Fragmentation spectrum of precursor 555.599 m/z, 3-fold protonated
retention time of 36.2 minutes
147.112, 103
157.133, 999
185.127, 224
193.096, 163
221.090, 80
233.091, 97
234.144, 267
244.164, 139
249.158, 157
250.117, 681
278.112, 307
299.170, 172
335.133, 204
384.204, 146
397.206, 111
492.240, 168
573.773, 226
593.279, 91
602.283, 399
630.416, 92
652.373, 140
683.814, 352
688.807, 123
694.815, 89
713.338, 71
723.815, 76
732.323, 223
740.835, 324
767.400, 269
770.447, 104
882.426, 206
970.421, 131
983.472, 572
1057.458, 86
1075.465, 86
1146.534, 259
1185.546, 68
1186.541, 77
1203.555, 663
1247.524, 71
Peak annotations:
ion	m/z
a2	157.133
int NY-CO	250.117
y10	1203.555
y8	983.472
y10++	602.283
y11++	683.814
y12++	740.835
int NY	278.112
y6	767.400
y2	234.144
y9	1146.534
y9++	573.773
b2	185.127
y12-NH3++	732.323
y7	882.426
int NYG	335.133
b3	299.170
y8++	492.240
int YG-CO	193.096
y6++	384.204
y5	652.373
y3	397.206
y1	147.112
y10-H2O++	593.279
int YG	221.090
y10-NH3	1186.541
y10-H2O	1185.546
Match: AINYGYTDDRVYSK
Confidence in the match: very strong
Modified residues: none
Matched intensity: 85%
Observed mass: 1663.775 Da

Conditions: Enzymatic digestion was performed using trypsin. Mass spectrometer: Orbitrap Fusion Lumos. Fragmentation method: HCD.